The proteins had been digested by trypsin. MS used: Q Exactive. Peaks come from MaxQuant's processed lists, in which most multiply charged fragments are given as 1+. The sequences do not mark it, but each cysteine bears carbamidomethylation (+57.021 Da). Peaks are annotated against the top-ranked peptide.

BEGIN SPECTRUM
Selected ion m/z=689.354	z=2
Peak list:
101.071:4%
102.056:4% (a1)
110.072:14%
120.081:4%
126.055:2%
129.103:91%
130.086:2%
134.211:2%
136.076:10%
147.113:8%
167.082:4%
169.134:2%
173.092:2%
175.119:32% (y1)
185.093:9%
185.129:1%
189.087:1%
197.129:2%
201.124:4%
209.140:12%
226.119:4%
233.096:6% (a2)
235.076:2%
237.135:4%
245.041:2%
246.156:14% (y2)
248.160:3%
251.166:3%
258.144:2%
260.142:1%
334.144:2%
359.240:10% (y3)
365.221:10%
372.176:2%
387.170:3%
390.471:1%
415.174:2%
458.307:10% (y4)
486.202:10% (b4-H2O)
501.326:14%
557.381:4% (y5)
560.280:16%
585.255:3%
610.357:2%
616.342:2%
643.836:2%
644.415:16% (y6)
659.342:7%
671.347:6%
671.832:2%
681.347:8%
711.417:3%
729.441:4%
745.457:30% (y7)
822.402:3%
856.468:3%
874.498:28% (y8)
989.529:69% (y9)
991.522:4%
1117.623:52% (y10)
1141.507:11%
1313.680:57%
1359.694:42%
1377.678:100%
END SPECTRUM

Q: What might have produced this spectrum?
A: EMKDETSVVIAR (confidence 0.99)

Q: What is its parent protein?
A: protein disulfide-isomerase (Tb07.10C21.170, Q582J4), residues 73 to 84.

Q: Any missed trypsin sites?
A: Yes, 1: after K3.